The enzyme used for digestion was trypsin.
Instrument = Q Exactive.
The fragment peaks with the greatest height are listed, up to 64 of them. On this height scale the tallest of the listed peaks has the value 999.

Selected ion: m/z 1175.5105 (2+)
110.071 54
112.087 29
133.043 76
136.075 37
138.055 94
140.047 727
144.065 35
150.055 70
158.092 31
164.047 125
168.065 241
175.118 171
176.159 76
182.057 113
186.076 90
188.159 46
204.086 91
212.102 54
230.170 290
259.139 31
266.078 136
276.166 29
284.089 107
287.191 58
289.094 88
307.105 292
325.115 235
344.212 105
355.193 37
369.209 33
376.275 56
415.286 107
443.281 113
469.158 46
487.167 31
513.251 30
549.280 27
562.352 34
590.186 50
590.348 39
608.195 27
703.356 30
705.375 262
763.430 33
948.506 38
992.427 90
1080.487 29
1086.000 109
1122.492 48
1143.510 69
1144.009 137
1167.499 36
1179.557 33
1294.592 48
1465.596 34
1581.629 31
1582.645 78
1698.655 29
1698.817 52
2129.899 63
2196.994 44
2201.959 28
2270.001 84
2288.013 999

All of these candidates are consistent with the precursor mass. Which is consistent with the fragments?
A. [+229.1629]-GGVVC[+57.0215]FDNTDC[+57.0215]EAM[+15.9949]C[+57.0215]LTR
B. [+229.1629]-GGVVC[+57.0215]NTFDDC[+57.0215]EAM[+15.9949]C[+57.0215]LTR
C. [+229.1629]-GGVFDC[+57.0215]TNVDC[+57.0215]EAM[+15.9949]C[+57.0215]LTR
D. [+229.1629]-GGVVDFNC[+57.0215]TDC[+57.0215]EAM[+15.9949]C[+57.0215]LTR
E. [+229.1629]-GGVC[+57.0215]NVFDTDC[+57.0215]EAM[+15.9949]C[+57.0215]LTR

(C)
A count of matched b and y ions gives 8 for A, 8 for B, 11 for C, 8 for D and 8 for E.

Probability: 0.99
Peak annotations:
imm(R-NH3)	112.09
imm(C(cam))	133.04
y_1-NH3	158.09
y_1	175.12
cleaved tag	230.17
y_2-NH3	259.14
y_2	276.17
b_1	287.19
b_2	344.21
a_3	415.29
b_3	443.28
y_4	549.28
a_4	562.35
b_4	590.35
y_6-CH4SO	703.36
b_5	705.38
y_8-CH4SO	992.43
b_8	1080.49
precursor-CH4SO^2+	1143.51
precursor-CH4SO^2+ M+1	1144.01
b_9	1179.56
b_10	1294.59